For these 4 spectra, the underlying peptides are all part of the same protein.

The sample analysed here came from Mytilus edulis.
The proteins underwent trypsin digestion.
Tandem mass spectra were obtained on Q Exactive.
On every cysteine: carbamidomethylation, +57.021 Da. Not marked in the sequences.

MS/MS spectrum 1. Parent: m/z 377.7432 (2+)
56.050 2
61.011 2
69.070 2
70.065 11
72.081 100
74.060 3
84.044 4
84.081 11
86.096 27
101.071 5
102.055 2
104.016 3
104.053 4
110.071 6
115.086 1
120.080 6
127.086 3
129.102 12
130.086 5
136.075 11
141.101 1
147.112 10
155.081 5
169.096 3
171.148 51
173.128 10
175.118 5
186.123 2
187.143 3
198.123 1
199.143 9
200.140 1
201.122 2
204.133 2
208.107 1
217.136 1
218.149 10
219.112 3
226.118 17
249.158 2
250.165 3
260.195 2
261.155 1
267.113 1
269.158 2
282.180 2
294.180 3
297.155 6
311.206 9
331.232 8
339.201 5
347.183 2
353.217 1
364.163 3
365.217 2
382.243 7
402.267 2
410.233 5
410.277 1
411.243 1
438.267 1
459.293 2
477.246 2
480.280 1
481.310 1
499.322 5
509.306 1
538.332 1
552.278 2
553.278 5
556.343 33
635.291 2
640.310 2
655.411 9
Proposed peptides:
1. VVGPALAK	0.99
Labelled peaks: 70.07 [immonium P]; 72.08 [immonium V]; 84.08 [immonium K-NH3]; 86.10 [immonium L/I]; 127.09 [int(GP-CO)]; 129.10 [y1-H2O]; 130.09 [y1-NH3]; 141.10 [int(PA-CO)]; 147.11 [y1]; 155.08 [int(GP)]; 169.10 [int(PA)]; 171.15 [a2]; 199.14 [b2]; 200.14 [y2-H2O]; 201.12 [y2-NH3]; 218.15 [y2]; 226.12 [int(GPA)]; 250.17 [y5^2]; 282.18 [int(PAL)]; 331.23 [y3]; 339.20 [int(GPAL)]; 353.22 [b4]; 402.27 [y4]; 499.32 [y5]; 556.34 [y6]; 655.41 [y7]

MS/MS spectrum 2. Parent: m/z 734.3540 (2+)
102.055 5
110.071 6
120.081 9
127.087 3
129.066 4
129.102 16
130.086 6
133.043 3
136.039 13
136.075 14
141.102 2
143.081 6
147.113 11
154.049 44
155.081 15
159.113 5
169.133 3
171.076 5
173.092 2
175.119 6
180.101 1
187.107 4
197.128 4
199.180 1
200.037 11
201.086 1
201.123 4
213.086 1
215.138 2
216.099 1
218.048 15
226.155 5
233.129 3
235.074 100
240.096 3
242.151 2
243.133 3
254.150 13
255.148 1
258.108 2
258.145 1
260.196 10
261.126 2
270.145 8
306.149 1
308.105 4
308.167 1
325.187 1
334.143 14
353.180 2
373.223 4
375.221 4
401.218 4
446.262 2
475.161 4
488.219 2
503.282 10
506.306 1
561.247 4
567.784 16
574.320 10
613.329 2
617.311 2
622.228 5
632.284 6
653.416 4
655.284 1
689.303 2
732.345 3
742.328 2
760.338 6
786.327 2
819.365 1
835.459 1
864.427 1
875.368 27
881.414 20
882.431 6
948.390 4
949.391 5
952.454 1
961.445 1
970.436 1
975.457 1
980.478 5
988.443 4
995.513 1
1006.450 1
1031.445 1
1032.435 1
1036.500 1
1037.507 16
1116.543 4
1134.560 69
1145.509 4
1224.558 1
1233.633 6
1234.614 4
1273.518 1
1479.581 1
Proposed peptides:
1. SM[Oxidation]VPGVFCAGADLK	0.99
Labelled peaks: 120.08 [immonium F]; 127.09 [int(PG-CO)]; 129.07 [int(AG)]; 129.10 [y1-H2O]; 130.09 [y1-NH3]; 133.04 [immonium C(cam)]; 147.11 [y1]; 155.08 [int(PG)]; 169.13 [int(VP-CO)]; 171.08 [b2-CH4SO]; 197.13 [int(VP)]; 235.07 [b2]; 254.15 [int(VPG)]; 260.20 [y2]; 270.15 [b3-CH4SO]; 306.15 [a3]; 308.11 [int(FC)]; 334.14 [b3]; 375.22 [y3]; 401.22 [int(PGVF)]; 446.26 [y4]; 488.22 [b5]; 503.28 [y5]; 561.25 [int(PGVFC)]; 567.78 [y11^2]; 574.32 [y6]; 617.31 [y12^2]; 632.28 [int(PGVFCA)]; 881.41 [y8]; 980.48 [y9]; 1037.51 [y10]; 1116.54 [y11-H2O]; 1134.56 [y11]; 1233.63 [y12]

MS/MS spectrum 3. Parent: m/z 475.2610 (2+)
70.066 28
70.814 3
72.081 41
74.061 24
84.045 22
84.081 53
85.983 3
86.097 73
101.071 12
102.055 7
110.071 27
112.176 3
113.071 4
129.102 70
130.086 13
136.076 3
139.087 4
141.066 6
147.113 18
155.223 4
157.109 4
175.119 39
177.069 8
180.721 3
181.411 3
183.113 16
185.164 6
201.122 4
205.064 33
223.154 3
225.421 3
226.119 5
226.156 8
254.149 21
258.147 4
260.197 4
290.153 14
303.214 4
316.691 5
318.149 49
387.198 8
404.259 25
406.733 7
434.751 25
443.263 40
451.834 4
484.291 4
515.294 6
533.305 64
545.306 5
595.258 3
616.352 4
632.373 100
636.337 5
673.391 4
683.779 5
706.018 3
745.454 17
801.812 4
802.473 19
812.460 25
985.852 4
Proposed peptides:
1. M[Oxidation]GLVETKR	0.99
Labelled peaks: 72.08 [immonium V]; 74.06 [immonium T]; 84.05 [immonium E-H2O]; 84.08 [immonium K-NH3]; 86.10 [immonium L/I]; 102.06 [immonium E]; 141.07 [b2-CH4SO]; 157.11 [y1-H2O]; 175.12 [y1]; 177.07 [a2]; 205.06 [b2]; 254.15 [b3-CH4SO]; 290.15 [a3]; 303.21 [y2]; 316.69 [y5^2]; 318.15 [b3]; 404.26 [y3]; 443.26 [parent-CH4SO^2]; 515.29 [y4-H2O]; 533.31 [y4]; 632.37 [y5]; 745.45 [y6]; 802.47 [y7]

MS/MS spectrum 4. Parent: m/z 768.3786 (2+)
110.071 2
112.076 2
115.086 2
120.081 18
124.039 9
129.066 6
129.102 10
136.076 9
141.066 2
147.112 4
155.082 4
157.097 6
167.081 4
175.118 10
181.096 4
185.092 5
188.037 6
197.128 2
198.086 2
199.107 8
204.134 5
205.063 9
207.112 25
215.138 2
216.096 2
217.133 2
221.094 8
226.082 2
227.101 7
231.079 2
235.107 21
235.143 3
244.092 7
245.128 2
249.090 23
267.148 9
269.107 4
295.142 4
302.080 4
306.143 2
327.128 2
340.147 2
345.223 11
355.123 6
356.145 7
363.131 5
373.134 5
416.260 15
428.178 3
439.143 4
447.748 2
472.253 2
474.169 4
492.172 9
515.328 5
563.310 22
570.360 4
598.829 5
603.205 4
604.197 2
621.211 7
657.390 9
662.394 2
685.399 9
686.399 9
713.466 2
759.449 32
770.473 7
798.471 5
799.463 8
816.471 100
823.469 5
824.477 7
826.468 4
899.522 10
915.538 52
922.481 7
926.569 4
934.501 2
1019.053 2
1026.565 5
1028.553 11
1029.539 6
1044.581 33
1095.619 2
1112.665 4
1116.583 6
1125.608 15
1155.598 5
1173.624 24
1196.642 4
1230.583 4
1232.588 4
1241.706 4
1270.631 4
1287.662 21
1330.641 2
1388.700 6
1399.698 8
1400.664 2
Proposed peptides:
1. M[Oxidation]TNEEVGPFVAGLR	0.99
Labelled peaks: 120.08 [immonium F]; 129.07 [int(AG)]; 129.10 [int(VG-CO)]; 155.08 [int(GP)]; 157.10 [int(VG)]; 175.12 [y1]; 185.09 [b2-CH4SO]; 198.09 [int(TN-H2O)]; 216.10 [int(TN)]; 217.13 [int(PF-CO)]; 221.09 [a2]; 226.08 [int(NE-H2O)]; 231.08 [b2-H2O]; 244.09 [int(NE)]; 245.13 [int(PF)]; 249.09 [b2]; 345.22 [y3]; 355.12 [int(NEE-H2O)]; 363.13 [b3]; 373.13 [int(NEE)]; 416.26 [y4]; 428.18 [b4-CH4SO]; 472.25 [int(PFVAG)]; 474.17 [b4-H2O]; 492.17 [b4]; 515.33 [y5]; 603.21 [b5-H2O]; 621.21 [b5]; 662.39 [y6]; 759.45 [y7]; 816.47 [y8]; 915.54 [y9]; 1026.57 [y10-H2O]; 1044.58 [y10]; 1173.62 [y11]; 1270.63 [y12-NH3]; 1287.66 [y12]; 1388.70 [y13]

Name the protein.
AUH (MEDL_12430, A0A8S3QPT5).

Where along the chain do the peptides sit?
SMVPGVFCAGADLK (171-184), MTNEEVGPFVAGLR (189-202), MGLVETKR (245-252), VVGPALAK (267-274).

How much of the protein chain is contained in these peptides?
12% coverage, from 44 of 362 residues.